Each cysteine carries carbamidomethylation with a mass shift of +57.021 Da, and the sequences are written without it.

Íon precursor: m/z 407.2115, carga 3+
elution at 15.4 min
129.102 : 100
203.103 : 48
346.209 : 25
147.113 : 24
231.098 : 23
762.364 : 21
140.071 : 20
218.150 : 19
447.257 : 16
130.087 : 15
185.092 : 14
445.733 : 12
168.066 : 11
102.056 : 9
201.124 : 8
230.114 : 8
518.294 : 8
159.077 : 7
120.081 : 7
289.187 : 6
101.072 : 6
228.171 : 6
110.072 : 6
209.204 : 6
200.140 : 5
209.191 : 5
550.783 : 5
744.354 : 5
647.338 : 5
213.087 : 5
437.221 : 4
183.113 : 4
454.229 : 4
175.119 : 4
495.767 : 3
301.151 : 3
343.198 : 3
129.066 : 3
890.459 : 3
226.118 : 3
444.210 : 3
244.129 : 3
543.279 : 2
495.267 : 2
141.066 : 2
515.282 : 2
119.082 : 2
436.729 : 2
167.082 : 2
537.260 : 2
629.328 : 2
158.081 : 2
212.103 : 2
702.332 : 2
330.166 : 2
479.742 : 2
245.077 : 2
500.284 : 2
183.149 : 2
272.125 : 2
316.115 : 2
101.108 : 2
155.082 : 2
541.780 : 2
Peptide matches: {"TEVKDEATGAAK": "99%"}
Formula: C50H86N14O21; Calculated mass: 1218.6092 Da; Mass error: +2.8 ppm; Observed mass: 1218.613 Da; Order not shown by the fragments: T1-E2
Fragment matches: int GA-CO 101.072, Imm-K 101.108, Imm-E 102.056, int GA 129.066, y(1)-H2O 129.102, y(1)-NH3 130.087, int TG-H2O 141.066, y(1) 147.113, int TG 159.077, y(2)-H2O 200.140, y(2)-NH3 201.124, a(2) 203.103, int ATG-H2O 212.103, b(2)-H2O 213.087, y(2) 218.150, int VK 228.171, int ATG 230.114, b(2) 231.098, int KD 244.129, int DE 245.077, y(3) 289.187, int ATGA 301.151, int DEA 316.115, b(3) 330.166, int VKD 343.198, y(4) 346.209, y(9)-H2O²⁺ 436.729, y(9)-NH3²⁺ 437.221, int KDEA 444.210, y(9)²⁺ 445.733, y(5) 447.257, y(10)²⁺ 495.267, y(6)-H2O 500.284, y(6) 518.294, b(11)²⁺ 537.260, y(11)-H2O²⁺ 550.783, y(7)-H2O 629.328, y(7) 647.338, b(6) 702.332, y(8)-H2O 744.354, y(8) 762.364, y(9) 890.459

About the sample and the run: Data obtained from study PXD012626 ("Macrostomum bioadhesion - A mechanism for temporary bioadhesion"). Sample species: Macrostomum lignano. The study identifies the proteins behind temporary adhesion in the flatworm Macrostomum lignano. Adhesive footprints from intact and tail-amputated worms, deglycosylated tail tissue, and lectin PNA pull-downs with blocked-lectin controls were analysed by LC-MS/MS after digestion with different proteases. Sample details: strain: DV1; material: tail tissue; extract: deglycosylated. Peptides were produced with trypsin as the protease. The instrument was Q Exactive, and the fragmentation method was HCD.